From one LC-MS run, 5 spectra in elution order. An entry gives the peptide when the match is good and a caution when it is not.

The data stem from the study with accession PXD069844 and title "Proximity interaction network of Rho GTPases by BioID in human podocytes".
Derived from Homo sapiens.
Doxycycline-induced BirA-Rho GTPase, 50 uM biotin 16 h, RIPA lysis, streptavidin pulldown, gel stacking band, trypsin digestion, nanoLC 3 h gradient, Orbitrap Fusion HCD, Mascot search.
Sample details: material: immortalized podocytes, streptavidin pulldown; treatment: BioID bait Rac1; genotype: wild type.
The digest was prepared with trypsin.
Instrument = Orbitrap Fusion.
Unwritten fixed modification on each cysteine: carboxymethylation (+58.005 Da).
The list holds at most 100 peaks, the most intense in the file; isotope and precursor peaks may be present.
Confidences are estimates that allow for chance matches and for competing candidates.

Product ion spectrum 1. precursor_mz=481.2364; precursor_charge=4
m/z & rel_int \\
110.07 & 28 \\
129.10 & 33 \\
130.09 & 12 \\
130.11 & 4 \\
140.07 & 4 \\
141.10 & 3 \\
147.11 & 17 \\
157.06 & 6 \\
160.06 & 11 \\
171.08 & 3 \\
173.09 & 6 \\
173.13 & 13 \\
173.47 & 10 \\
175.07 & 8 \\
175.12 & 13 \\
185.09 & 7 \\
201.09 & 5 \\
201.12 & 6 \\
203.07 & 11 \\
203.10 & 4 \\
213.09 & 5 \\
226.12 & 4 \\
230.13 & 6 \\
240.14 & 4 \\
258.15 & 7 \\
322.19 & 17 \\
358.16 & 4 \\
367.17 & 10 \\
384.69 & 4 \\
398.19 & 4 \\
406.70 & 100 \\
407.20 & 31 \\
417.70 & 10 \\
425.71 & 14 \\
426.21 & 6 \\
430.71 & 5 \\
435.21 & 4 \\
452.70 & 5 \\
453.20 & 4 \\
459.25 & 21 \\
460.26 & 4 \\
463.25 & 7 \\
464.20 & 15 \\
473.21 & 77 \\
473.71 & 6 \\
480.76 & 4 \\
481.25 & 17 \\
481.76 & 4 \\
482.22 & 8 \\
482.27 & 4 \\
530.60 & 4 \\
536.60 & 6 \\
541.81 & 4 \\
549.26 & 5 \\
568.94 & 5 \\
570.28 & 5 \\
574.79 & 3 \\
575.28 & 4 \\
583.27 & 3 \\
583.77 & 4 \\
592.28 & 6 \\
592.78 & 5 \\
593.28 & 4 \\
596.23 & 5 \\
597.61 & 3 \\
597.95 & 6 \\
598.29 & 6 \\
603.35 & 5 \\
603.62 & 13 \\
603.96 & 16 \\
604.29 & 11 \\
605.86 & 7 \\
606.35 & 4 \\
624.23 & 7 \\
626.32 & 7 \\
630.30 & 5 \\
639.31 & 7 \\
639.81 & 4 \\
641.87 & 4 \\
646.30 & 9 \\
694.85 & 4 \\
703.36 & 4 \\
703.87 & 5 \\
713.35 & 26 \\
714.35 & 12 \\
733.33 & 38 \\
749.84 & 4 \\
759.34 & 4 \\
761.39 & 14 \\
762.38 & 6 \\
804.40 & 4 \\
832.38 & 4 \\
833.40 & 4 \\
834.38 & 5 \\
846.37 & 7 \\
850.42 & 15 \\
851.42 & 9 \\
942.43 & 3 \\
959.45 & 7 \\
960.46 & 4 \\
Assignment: LSDSNKENALHSYSTQK - 0.99
Modified residues: none | Monoisotopic mass: 1920.9177 Da | Bonds covered: 11 of 16 | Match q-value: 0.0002 | Order not fixed by the main ion series: D3-N5, N8-A9, S14-Q16
Peak labels: 147.11: y1, 463.25: y4, 626.32: y5, 713.35: y6, 850.42: y7, 425.71: y7++, 574.79: y10++, 639.31: y11++, 703.36: y12++, 603.62: y16+++, 201.12: b2, 959.45: b9, 129.10: y1-H2O, 130.09: y1-NH3, 258.15: y2-NH3, 630.30: y11-H2O++, 694.85: y12-NH3++, 942.43: b9-NH3, 173.13: a2, 322.19: internal ALH, 110.07: imm(H), 130.11: y1-H2O 13C, 426.21: y7++ 13C, 575.28: y10++ 13C, 603.96: y16+++ 13C, 604.29: y16+++ 13C2, 639.81: y11++ 13C, 714.35: y6 13C, 851.42: y7 13C

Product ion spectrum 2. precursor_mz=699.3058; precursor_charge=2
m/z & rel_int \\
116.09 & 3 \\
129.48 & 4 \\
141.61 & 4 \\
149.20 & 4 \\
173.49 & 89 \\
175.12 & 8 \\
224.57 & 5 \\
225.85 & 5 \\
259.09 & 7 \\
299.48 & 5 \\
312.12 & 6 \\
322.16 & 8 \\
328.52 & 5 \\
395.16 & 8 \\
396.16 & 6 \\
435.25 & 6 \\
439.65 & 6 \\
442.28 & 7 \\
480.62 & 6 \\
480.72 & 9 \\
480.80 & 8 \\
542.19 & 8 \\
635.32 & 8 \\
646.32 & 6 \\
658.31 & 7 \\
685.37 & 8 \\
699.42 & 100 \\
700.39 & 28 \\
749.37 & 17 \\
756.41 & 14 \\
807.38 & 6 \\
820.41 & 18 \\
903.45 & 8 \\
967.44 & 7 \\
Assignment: EEATM(+15.99)ANEALM(+15.99)R - 0.99
Modified residues: oxidation on M5 and oxidation on M11 | Monoisotopic mass: 1396.5963 Da | Bonds covered: 8 of 11 | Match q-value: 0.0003 | Order not fixed by the main ion series: A3-T4, E8-A9
Peak labels: 175.12: y1, 322.16: y2, 435.25: y3, 635.32: y5, 749.37: y6, 820.41: y7, 967.44: y8, 259.09: b2, 442.28: y4-CH4SO, 685.37: y6-CH4SO, 756.41: y7-CH4SO, 312.12: b3-H2O

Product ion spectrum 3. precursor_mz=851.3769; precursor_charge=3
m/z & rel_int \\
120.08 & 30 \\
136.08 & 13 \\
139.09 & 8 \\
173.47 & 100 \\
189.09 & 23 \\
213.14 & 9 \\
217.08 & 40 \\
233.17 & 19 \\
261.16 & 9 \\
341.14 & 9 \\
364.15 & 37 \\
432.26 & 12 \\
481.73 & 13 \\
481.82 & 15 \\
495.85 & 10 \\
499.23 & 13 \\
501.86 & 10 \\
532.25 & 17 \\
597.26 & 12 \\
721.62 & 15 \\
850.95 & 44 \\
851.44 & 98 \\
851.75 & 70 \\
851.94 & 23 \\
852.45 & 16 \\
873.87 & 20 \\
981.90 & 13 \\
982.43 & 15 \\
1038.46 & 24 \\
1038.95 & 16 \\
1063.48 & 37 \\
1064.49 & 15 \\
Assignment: SEFLLTDYFEEDPNSAM(+15.99)DKER - 0.90
Modified residues: oxidation on M17 | Monoisotopic mass: 2551.1061 Da | Bonds covered: 7 of 20 | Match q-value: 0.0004 | Order not fixed by the main ion series: S1-E2, T6-D7, Y8-D12, P13-D18, K19-R21
Peak labels: 432.26: y3, 1063.48: y9, 532.25: y9++, 873.87: y14++, 981.90: y16++, 1038.46: y17++, 217.08: b2, 364.15: b3, 189.09: a2, 233.17: internal FL-CO, 261.16: internal FL, 120.08: imm(F), 136.08: imm(Y), 1038.95: y17++ 13C, 1064.49: y9 13C

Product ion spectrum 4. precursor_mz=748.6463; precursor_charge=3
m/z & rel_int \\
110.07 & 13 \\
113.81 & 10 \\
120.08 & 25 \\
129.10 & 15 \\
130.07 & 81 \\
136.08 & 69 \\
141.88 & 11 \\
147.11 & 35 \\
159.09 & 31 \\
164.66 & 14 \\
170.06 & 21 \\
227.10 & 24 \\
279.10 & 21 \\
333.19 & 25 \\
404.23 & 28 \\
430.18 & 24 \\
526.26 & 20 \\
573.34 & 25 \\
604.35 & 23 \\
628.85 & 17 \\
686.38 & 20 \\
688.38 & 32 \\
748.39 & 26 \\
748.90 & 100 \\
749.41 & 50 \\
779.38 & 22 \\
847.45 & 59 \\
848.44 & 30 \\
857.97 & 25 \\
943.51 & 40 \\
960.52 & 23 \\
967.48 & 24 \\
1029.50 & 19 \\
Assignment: no peptide assigned

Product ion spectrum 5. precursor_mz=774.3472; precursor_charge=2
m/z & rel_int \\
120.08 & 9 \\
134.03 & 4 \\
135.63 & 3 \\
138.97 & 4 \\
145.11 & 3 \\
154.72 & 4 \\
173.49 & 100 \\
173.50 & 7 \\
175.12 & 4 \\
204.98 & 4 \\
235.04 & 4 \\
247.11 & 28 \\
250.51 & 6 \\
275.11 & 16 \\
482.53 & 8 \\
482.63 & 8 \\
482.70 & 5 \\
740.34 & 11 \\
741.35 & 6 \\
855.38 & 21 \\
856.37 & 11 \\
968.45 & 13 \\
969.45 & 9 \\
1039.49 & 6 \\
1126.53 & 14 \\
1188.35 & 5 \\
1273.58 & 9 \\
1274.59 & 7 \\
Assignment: CIFSAIDAVYCAR - 0.99
Modified residues: only the fixed ones | Monoisotopic mass: 1546.6796 Da | Bonds covered: 7 of 12 | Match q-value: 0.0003 | Order not fixed by the main ion series: C1-I2, A8-A12
Peak labels: 175.12: y1, 740.34: y6, 855.38: y7, 968.45: y8, 1039.49: y9, 1126.53: y10, 1273.58: y11, 275.11: b2, 134.03: a1, 247.11: a2, 120.08: imm(F), 741.35: y6 13C, 856.37: y7 13C, 969.45: y8 13C, 1274.59: y11 13C